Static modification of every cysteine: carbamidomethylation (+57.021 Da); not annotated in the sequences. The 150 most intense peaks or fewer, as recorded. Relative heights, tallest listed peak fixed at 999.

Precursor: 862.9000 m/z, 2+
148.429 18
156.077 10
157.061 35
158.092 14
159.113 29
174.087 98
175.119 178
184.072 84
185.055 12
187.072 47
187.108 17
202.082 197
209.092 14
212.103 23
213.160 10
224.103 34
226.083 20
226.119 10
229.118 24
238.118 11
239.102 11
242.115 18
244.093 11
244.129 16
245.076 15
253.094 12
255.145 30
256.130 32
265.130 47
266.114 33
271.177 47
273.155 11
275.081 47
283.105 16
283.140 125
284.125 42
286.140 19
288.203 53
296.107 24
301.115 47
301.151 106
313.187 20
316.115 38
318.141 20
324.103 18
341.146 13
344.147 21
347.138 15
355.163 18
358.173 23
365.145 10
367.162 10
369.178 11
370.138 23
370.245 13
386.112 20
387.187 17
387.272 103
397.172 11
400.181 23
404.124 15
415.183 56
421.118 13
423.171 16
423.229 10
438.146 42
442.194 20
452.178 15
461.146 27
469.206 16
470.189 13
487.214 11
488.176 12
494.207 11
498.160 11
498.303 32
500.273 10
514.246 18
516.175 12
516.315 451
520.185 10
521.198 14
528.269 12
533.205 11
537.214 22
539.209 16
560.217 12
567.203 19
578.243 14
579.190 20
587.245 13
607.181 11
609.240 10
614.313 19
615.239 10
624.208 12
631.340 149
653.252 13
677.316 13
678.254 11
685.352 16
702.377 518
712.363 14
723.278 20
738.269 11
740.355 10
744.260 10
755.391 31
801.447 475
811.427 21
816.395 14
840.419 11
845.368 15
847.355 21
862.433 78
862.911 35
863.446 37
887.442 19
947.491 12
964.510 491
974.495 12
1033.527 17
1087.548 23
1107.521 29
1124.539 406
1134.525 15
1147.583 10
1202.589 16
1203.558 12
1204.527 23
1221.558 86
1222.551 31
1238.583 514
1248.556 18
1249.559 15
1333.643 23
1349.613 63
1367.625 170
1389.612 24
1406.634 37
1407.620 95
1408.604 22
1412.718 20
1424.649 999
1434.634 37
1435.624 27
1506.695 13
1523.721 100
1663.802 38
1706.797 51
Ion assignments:
mz,ion
1424.649,y12
702.377,y6
1238.583,y10
964.510,y8
801.447,y7
516.315,y4
1124.539,y9
202.082,b2
175.119,y1
1367.625,y11
631.340,y5
283.140,b3-H2O
301.151,b3
387.272,y3
1523.721,y13
174.087,a2
1407.620,y12-NH3
1221.558,y10-NH3
184.072,b2-H2O
1349.613,y11-H2O
415.183,int. VADE
288.203,y2
301.115,int. GEN
275.081,int. NC
187.072,int. GE
271.177,y2-NH3
284.125,b3-NH3
438.146,int. NCY
316.115,int. ADE
1406.634,y12-H2O
498.303,y4-H2O
1222.551,y10-NH3 M+1
1107.521,y9-NH3
159.113,int. SV-CO
461.146,int. GENC
296.107,int. CY-CO
229.118,int. EV
400.181,int. VGEN
358.173,b4
537.214,int. NCYV
344.147,int. DEV
386.112,int. ENC-H2O
226.083,int. EN-H2O
614.313,y5-NH3
286.140,int. VGE
324.103,int. CY
187.108,int. SV
244.129,int. SVG
469.206,b5-H2O
283.105,int. GEN-H2O
685.352,y6-NH3
423.171,int. CYV
245.076,int. DE
404.124,int. ENC
158.092,y1-NH3
341.146,b4-NH3
1506.695,y13-NH3
370.245,y3-NH3
470.189,b5-NH3
947.491,y8-NH3
185.055,b2-NH3
244.093,int. EN
487.214,b5
273.155,a3
494.207,int. CYVA
226.119,int. SVG-H2O
744.260,b7-NH3
213.160,int. VI
ID: NSVGENCYVADEVIR (prob. 0.99)
Mods: only the fixed ones
Calculated monoisotopic mass: 1723.7835 Da
Error: +1.1 ppm
Bonds covered: 13 of 14
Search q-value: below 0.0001

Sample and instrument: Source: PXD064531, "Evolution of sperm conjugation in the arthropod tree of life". Conditions of this sample: organism: Cuerna striata; material: spermatostyles (pooled from several males); extract: SDS-PAGE gel slice, in-gel tryptic digest; fraction: gel slice 3. The digesting enzyme was trypsin. Instrument: Orbitrap Fusion Lumos.